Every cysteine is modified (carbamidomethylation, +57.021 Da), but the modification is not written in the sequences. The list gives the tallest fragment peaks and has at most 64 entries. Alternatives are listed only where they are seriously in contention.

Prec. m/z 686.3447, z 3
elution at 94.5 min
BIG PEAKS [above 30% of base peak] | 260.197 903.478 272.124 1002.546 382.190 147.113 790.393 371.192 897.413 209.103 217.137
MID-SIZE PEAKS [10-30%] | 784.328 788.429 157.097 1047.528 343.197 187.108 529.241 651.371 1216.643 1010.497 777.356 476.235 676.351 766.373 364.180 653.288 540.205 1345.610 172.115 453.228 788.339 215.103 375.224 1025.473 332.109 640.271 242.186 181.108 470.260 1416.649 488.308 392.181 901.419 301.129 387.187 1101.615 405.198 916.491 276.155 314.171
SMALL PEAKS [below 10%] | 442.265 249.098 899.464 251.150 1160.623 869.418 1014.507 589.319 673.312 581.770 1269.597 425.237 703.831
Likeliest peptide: MLHASEDLLMQHYIDLK
Probability correct: 0.99
PTMs: none
Calculated monoisotopic mass: 2056.0122 Da
Precursor mass error: +0.0 ppm
Explained intensity: 41%
Backbone bonds with an ion: 12 of 16
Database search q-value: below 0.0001
Protein match: Nucleoside diphosphate kinase (LOC127372923, A0A8C4GH80)
Protein positions: 41-57
Peak identities:
260.197	y2
382.190	b3
147.113	y1
897.413	b8
217.137	a2
784.328	b7
788.429	y6
1047.528	y8
529.241	internal-HYID
651.371	y5
1010.497	b9
364.180	b3-18
453.228	b4
375.224	y3
332.109	internal-SED
242.186	y2-18
488.308	y4
392.181	internal-YID
916.491	y7
899.464	y7-17
1160.623	y9
869.418	a8
1269.597	b11
703.831	b12^2+
Apparently also in the isolation window: GVDVVLNSLAEEK (2+), giving b2 157.097, b3 272.124, y2 276.155, b4 371.192, y3 405.198, b5 470.260, y4 476.235, y5 589.319, y6 676.351, y7 790.393, y8 903.478, y9 1002.546, y10 1101.615, y11 1216.643

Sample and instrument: Species of origin: Dicentrarchus labrax. Recorded for this sample: material: liver; time: 85 days of feeding. Peptides were generated by digestion with trypsin. Instrument for these spectra: Q Exactive.